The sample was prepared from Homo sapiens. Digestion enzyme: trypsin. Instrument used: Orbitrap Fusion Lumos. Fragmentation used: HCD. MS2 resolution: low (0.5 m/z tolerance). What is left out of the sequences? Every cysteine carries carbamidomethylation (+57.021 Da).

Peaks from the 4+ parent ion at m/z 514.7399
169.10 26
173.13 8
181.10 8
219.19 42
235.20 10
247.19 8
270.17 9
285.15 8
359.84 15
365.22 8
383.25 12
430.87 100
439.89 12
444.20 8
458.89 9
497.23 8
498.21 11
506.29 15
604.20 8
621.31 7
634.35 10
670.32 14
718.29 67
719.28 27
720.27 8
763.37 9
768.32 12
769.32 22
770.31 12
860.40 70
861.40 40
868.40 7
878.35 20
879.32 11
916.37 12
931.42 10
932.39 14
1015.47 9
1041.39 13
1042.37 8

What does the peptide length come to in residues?
It has 16 residues.

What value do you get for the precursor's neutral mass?
It is 2054.930 Da, since (m/z − 1.00728) × 4 gives that value.

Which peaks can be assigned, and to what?
y4 (506.29), y5 +D (621.31), y6 +P (718.29), y6 2+ (359.84), y7 +C (878.35), y7 2+ (439.89), y8 +Y (1041.39), y12 2+ (763.37), b2 +FV (247.19), b7 (916.37), b7 2+ (458.89), b8 +V (1015.47), y7-H2O (860.40), a2 (219.19), y6 13C (719.28), y7-H2O 13C (861.40), y7 13C (879.32), y8 13C (1042.37)

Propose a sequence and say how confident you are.
FVFHQEQVYCPDCAKK 99%